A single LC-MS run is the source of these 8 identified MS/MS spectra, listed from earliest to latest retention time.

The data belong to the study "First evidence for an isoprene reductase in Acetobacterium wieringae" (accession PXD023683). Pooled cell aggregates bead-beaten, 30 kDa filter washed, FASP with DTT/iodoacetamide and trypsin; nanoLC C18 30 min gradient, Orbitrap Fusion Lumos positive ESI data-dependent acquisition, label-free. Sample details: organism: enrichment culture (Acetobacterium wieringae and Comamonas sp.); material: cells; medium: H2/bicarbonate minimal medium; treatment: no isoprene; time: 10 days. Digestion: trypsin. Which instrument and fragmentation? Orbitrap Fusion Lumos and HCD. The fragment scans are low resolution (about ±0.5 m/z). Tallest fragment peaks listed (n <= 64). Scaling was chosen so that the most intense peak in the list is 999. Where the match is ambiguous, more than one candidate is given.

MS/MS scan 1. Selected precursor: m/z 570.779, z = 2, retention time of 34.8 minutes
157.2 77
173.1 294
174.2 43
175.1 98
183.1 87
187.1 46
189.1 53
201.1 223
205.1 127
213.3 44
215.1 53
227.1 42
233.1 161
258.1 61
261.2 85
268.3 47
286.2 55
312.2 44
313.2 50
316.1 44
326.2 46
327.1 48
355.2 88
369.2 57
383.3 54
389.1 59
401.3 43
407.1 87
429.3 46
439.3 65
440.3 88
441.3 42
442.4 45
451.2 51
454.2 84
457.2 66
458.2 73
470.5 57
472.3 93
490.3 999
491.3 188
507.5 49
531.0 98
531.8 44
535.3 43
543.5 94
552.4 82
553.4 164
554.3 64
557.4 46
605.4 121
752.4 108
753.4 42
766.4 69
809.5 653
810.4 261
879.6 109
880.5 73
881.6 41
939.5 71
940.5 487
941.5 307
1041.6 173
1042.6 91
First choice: VTMGFDPAFR
Reliability: 99%
Identified fragments:
157.2 77 y_1-H2O
173.1 294 a_2
174.2 43 ?
175.1 98 y_1
183.1 87 b_2-H2O
187.1 46 ?
189.1 53 ?
201.1 223 b_2
205.1 127 ?
213.3 44 ?
215.1 53 ?
227.1 42 ?
233.1 161 ?
258.1 61 ?
261.2 85 ?
268.3 47 ?
286.2 55 ?
312.2 44 ?
313.2 50 ?
316.1 44 ?
326.2 46 ?
327.1 48 ?
355.2 88 ?
369.2 57 ?
383.3 54 ?
389.1 59 b_4
401.3 43 ?
407.1 87 ?
429.3 46 ?
439.3 65 ?
440.3 88 ?
441.3 42 ?
442.4 45 ?
451.2 51 ?
454.2 84 ?
457.2 66 ?
458.2 73 ?
470.5 57 ?
472.3 93 y_4-H2O
490.3 999 y_4
491.3 188 y_4 isotope
507.5 49 ?
531.0 98 ?
531.8 44 ?
535.3 43 ?
543.5 94 ?
552.4 82 ?
553.4 164 ?
554.3 64 ?
557.4 46 ?
605.4 121 y_5
752.4 108 y_6
753.4 42 y_6 isotope
766.4 69 ?
809.5 653 y_7
810.4 261 y_7 isotope
879.6 109 ?
880.5 73 ?
881.6 41 ?
939.5 71 ?
940.5 487 y_8
941.5 307 y_8 isotope
1041.6 173 y_9
1042.6 91 y_9 isotope

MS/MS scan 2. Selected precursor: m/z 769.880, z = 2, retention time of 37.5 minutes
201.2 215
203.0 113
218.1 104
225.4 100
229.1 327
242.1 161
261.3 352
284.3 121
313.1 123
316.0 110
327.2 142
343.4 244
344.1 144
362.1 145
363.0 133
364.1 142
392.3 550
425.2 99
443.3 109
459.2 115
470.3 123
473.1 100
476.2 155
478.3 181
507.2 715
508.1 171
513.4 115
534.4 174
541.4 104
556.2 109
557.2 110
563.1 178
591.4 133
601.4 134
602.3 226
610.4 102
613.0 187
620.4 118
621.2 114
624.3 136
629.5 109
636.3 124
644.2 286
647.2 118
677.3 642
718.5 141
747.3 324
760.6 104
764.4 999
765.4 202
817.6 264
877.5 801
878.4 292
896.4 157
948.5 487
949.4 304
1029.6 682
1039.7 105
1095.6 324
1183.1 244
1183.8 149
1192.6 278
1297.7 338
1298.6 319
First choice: GALDSFAISGIDMNK
Reliability: 99%
Identified fragments:
201.2 215 ?
203.0 113 ?
218.1 104 ?
225.4 100 ?
229.1 327 ?
242.1 161 b_3
261.3 352 y_2
284.3 121 ?
313.1 123 ?
316.0 110 ?
327.2 142 ?
343.4 244 ?
344.1 144 ?
362.1 145 ?
363.0 133 ?
364.1 142 ?
392.3 550 y_3
425.2 99 ?
443.3 109 ?
459.2 115 ?
470.3 123 ?
473.1 100 ?
476.2 155 ?
478.3 181 ?
507.2 715 y_4
508.1 171 y_4 isotope
513.4 115 ?
534.4 174 ?
541.4 104 ?
556.2 109 ?
557.2 110 ?
563.1 178 ?
591.4 133 b_6
601.4 134 ?
602.3 226 y_5-H2O
610.4 102 ?
613.0 187 ?
620.4 118 y_5
621.2 114 ?
624.3 136 ?
629.5 109 ?
636.3 124 ?
644.2 286 ?
647.2 118 ?
677.3 642 y_6
718.5 141 ?
747.3 324 ?
760.6 104 ?
764.4 999 y_7
765.4 202 y_7 isotope
817.6 264 ?
877.5 801 y_8
878.4 292 y_8 isotope
896.4 157 ?
948.5 487 y_9
949.4 304 y_9 isotope
1029.6 682 ?
1039.7 105 ?
1095.6 324 y_10
1183.1 244 ?
1183.8 149 ?
1192.6 278 ?
1297.7 338 y_12
1298.6 319 y_12 isotope

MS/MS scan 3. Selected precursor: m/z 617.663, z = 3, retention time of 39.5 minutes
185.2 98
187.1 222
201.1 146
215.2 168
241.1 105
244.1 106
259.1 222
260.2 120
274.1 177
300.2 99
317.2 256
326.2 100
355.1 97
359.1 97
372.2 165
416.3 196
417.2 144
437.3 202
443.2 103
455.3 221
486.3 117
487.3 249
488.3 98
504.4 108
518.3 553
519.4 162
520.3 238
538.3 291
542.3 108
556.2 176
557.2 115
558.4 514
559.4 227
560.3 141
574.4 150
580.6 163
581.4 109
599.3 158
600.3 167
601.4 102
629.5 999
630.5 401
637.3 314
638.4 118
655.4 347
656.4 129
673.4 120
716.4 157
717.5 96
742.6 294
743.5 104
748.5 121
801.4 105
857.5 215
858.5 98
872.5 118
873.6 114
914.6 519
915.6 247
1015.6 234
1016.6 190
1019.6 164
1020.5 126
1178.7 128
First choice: EEITTVYTGDIAAAVGLK
Reliability: 99%
Identified fragments:
185.2 98 ?
187.1 222 ?
201.1 146 ?
215.2 168 ?
241.1 105 b_2-H2O
244.1 106 y_5 2+
259.1 222 b_2
260.2 120 y_2
274.1 177 ?
300.2 99 y_3-NH3
317.2 256 y_3
326.2 100 ?
355.1 97 ?
359.1 97 ?
372.2 165 b_3
416.3 196 y_4
417.2 144 ?
437.3 202 ?
443.2 103 ?
455.3 221 ?
486.3 117 ?
487.3 249 y_5
488.3 98 y_5 isotope
504.4 108 ?
518.3 553 ?
519.4 162 ?
520.3 238 ?
538.3 291 ?
542.3 108 ?
556.2 176 b_5-H2O
557.2 115 ?
558.4 514 y_6
559.4 227 y_6 isotope
560.3 141 ?
574.4 150 b_5
580.6 163 ?
581.4 109 ?
599.3 158 ?
600.3 167 ?
601.4 102 ?
629.5 999 y_7
630.5 401 y_7 isotope
637.3 314 ?
638.4 118 ?
655.4 347 b_6-H2O
656.4 129 b_6-H2O isotope
673.4 120 b_6
716.4 157 ?
717.5 96 ?
742.6 294 y_8
743.5 104 y_8 isotope
748.5 121 ?
801.4 105 ?
857.5 215 y_9
858.5 98 y_9 isotope
872.5 118 ?
873.6 114 ?
914.6 519 y_10
915.6 247 y_10 isotope
1015.6 234 y_11
1016.6 190 y_11 isotope
1019.6 164 ?
1020.5 126 ?
1178.7 128 y_12

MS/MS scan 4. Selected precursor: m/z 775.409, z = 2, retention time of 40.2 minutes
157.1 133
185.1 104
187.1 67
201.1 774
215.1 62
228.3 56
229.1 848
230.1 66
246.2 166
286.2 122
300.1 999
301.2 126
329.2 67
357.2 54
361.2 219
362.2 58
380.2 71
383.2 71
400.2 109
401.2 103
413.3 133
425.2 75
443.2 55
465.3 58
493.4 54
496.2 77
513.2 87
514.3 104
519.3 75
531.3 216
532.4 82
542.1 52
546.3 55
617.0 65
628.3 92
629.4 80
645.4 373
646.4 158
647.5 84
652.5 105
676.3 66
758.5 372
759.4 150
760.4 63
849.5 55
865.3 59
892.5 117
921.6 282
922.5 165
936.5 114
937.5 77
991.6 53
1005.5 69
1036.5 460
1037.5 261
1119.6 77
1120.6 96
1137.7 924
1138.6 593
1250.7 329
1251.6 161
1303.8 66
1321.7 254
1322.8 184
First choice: DIALTDYINGLDVK
Reliability: 99%
Identified fragments:
157.1 133 ?
185.1 104 ?
187.1 67 ?
201.1 774 a_2
215.1 62 ?
228.3 56 y_2-H2O
229.1 848 b_2
230.1 66 ?
246.2 166 y_2
286.2 122 ?
300.1 999 b_3
301.2 126 ?
329.2 67 ?
357.2 54 ?
361.2 219 y_3
362.2 58 y_3 isotope
380.2 71 ?
383.2 71 ?
400.2 109 ?
401.2 103 ?
413.3 133 b_4
425.2 75 ?
443.2 55 ?
465.3 58 ?
493.4 54 ?
496.2 77 b_5-H2O
513.2 87 ?
514.3 104 b_5
519.3 75 ?
531.3 216 y_5
532.4 82 y_5 isotope
542.1 52 ?
546.3 55 ?
617.0 65 y_11-H2O 2+
628.3 92 y_6-NH3
629.4 80 b_6
645.4 373 y_6
646.4 158 y_6 isotope
647.5 84 ?
652.5 105 y_12-H2O 2+
676.3 66 ?
758.5 372 y_7
759.4 150 y_7 isotope
760.4 63 ?
849.5 55 ?
865.3 59 ?
892.5 117 ?
921.6 282 y_8
922.5 165 y_8 isotope
936.5 114 ?
937.5 77 ?
991.6 53 a_9
1005.5 69 ?
1036.5 460 y_9
1037.5 261 y_9 isotope
1119.6 77 y_10-H2O
1120.6 96 y_10-NH3
1137.7 924 y_10
1138.6 593 y_10 isotope
1250.7 329 y_11
1251.6 161 y_11 isotope
1303.8 66 y_12-H2O
1321.7 254 y_12
1322.8 184 y_12 isotope

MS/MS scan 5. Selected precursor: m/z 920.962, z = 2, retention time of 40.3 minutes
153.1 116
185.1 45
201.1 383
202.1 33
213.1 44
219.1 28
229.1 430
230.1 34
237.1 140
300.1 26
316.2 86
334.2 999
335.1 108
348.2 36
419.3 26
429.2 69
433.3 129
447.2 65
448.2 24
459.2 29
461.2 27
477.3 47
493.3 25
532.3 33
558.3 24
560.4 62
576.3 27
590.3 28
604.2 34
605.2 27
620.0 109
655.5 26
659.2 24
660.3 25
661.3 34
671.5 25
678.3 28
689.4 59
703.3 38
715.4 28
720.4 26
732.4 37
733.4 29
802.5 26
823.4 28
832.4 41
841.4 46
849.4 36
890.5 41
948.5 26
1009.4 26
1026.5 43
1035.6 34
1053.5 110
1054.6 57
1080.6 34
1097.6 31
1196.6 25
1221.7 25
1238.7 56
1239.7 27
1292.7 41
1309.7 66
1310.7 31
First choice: VISFIESNYQGAVVPMS
Reliability: 99%
Identified fragments:
153.1 116 ?
185.1 45 a_2
201.1 383 ?
202.1 33 ?
213.1 44 b_2
219.1 28 y_2-H2O
229.1 430 ?
230.1 34 ?
237.1 140 y_2
300.1 26 b_3
316.2 86 y_3-H2O
334.2 999 y_3
335.1 108 ?
348.2 36 ?
419.3 26 a_4
429.2 69 b_4-H2O
433.3 129 y_4
447.2 65 b_4
448.2 24 b_4 isotope
459.2 29 ?
461.2 27 ?
477.3 47 ?
493.3 25 ?
532.3 33 ?
558.3 24 ?
560.4 62 b_5
576.3 27 ?
590.3 28 ?
604.2 34 ?
605.2 27 ?
620.0 109 ?
655.5 26 ?
659.2 24 ?
660.3 25 y_7
661.3 34 ?
671.5 25 b_6-H2O
678.3 28 ?
689.4 59 b_6
703.3 38 ?
715.4 28 ?
720.4 26 ?
732.4 37 ?
733.4 29 ?
802.5 26 ?
823.4 28 ?
832.4 41 ?
841.4 46 ?
849.4 36 ?
890.5 41 b_8
948.5 26 ?
1009.4 26 ?
1026.5 43 ?
1035.6 34 b_9-H2O
1053.5 110 b_9
1054.6 57 b_9 isotope
1080.6 34 ?
1097.6 31 ?
1196.6 25 ?
1221.7 25 b_11-NH3
1238.7 56 b_11
1239.7 27 b_11 isotope
1292.7 41 b_12-NH3
1309.7 66 b_12
1310.7 31 b_12 isotope

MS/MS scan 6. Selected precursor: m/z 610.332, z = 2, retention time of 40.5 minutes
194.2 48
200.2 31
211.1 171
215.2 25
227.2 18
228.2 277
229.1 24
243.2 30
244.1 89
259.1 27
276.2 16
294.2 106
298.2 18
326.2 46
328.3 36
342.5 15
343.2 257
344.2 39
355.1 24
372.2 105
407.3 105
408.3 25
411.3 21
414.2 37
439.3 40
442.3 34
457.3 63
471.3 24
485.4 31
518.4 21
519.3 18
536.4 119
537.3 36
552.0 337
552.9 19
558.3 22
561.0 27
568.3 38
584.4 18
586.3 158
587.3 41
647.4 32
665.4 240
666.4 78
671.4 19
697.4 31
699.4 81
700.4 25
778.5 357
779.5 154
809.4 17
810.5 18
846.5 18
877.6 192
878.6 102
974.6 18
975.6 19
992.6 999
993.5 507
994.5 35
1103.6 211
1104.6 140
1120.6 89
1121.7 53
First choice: VQDVIEELFK
Reliability: 99%
Identified fragments:
194.2 48 ?
200.2 31 a_2
211.1 171 b_2-NH3
215.2 25 ?
227.2 18 ?
228.2 277 b_2
229.1 24 ?
243.2 30 ?
244.1 89 ?
259.1 27 ?
276.2 16 y_2-H2O
294.2 106 y_2
298.2 18 ?
326.2 46 b_3-NH3
328.3 36 ?
342.5 15 ?
343.2 257 b_3
344.2 39 ?
355.1 24 ?
372.2 105 ?
407.3 105 y_3
408.3 25 y_3 isotope
411.3 21 ?
414.2 37 a_4
439.3 40 y_7 2+
442.3 34 b_4
457.3 63 ?
471.3 24 ?
485.4 31 ?
518.4 21 y_4-H2O
519.3 18 ?
536.4 119 y_4
537.3 36 ?
552.0 337 y_9-H2O 2+
552.9 19 ?
558.3 22 ?
561.0 27 y_9 2+
568.3 38 ?
584.4 18 ?
586.3 158 ?
587.3 41 ?
647.4 32 y_5-H2O
665.4 240 y_5
666.4 78 ?
671.4 19 ?
697.4 31 ?
699.4 81 ?
700.4 25 ?
778.5 357 y_6
779.5 154 y_6 isotope
809.4 17 ?
810.5 18 ?
846.5 18 ?
877.6 192 y_7
878.6 102 y_7 isotope
974.6 18 y_8-H2O
975.6 19 ?
992.6 999 y_8
993.5 507 y_8 isotope
994.5 35 ?
1103.6 211 y_9-NH3
1104.6 140 y_9-NH3 isotope
1120.6 89 y_9
1121.7 53 y_9 isotope

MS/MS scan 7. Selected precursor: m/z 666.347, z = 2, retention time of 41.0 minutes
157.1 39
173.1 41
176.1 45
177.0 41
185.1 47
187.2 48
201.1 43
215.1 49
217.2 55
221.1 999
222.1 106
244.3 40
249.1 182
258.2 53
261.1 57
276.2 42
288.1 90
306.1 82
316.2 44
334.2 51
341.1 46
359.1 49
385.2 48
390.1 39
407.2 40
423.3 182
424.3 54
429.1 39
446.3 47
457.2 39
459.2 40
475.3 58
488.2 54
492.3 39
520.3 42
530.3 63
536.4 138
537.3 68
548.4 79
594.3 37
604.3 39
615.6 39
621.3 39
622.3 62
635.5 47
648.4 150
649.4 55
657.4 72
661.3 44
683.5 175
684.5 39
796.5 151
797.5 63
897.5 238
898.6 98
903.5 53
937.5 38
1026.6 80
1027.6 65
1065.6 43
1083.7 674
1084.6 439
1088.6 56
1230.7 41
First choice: TFGETLFLFEK
Reliability: 99%
Identified fragments:
157.1 39 ?
173.1 41 ?
176.1 45 ?
177.0 41 ?
185.1 47 ?
187.2 48 ?
201.1 43 ?
215.1 49 ?
217.2 55 ?
221.1 999 a_2
222.1 106 ?
244.3 40 ?
249.1 182 b_2
258.2 53 y_2-H2O
261.1 57 ?
276.2 42 y_2
288.1 90 b_3-H2O
306.1 82 b_3
316.2 44 ?
334.2 51 ?
341.1 46 ?
359.1 49 ?
385.2 48 ?
390.1 39 ?
407.2 40 a_4
423.3 182 y_3
424.3 54 y_3 isotope
429.1 39 ?
446.3 47 ?
457.2 39 ?
459.2 40 ?
475.3 58 ?
488.2 54 ?
492.3 39 ?
520.3 42 ?
530.3 63 ?
536.4 138 y_4
537.3 68 ?
548.4 79 ?
594.3 37 ?
604.3 39 ?
615.6 39 ?
621.3 39 a_6
622.3 62 ?
635.5 47 ?
648.4 150 ?
649.4 55 b_6
657.4 72 prec-H2O 2+
661.3 44 ?
683.5 175 y_5
684.5 39 y_5 isotope
796.5 151 y_6 or b_7
797.5 63 ?
897.5 238 y_7
898.6 98 y_7 isotope
903.5 53 ?
937.5 38 ?
1026.6 80 y_8
1027.6 65 y_8 isotope
1065.6 43 y_9-H2O
1083.7 674 y_9
1084.6 439 y_9 isotope
1088.6 56 ?
1230.7 41 y_10

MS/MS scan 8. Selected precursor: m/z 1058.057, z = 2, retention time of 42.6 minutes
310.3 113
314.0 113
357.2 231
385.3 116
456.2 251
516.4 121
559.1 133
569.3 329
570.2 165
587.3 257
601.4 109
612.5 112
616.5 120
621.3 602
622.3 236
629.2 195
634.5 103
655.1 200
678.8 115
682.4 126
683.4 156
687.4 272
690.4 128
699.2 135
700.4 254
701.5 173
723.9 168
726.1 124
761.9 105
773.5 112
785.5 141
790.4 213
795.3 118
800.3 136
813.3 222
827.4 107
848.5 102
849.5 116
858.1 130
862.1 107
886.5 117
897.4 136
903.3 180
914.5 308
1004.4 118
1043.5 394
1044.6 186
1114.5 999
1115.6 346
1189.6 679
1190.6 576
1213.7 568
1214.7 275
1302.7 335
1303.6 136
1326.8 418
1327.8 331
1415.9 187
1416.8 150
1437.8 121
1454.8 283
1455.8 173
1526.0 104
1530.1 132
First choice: AADVVMILLPDENIPDVYK
Reliability: 99%
Identified fragments:
310.3 113 y_2
314.0 113 ?
357.2 231 b_4
385.3 116 ?
456.2 251 b_5
516.4 121 ?
559.1 133 ?
569.3 329 b_6-H2O
570.2 165 b_6-H2O isotope
587.3 257 b_6
601.4 109 ?
612.5 112 ?
616.5 120 ?
621.3 602 y_5
622.3 236 y_5 isotope
629.2 195 ?
634.5 103 ?
655.1 200 ?
678.8 115 ?
682.4 126 b_7-H2O
683.4 156 ?
687.4 272 ?
690.4 128 ?
699.2 135 ?
700.4 254 b_7
701.5 173 ?
723.9 168 ?
726.1 124 ?
761.9 105 ?
773.5 112 ?
785.5 141 a_8
790.4 213 ?
795.3 118 ?
800.3 136 ?
813.3 222 b_8
827.4 107 ?
848.5 102 y_7
849.5 116 ?
858.1 130 ?
862.1 107 ?
886.5 117 ?
897.4 136 ?
903.3 180 ?
914.5 308 ?
1004.4 118 ?
1043.5 394 ?
1044.6 186 ?
1114.5 999 ?
1115.6 346 ?
1189.6 679 y_10
1190.6 576 y_10 isotope
1213.7 568 ?
1214.7 275 ?
1302.7 335 y_11
1303.6 136 y_11 isotope
1326.8 418 ?
1327.8 331 ?
1415.9 187 y_12
1416.8 150 y_12 isotope
1437.8 121 ?
1454.8 283 ?
1455.8 173 ?
1526.0 104 ?
1530.1 132 ?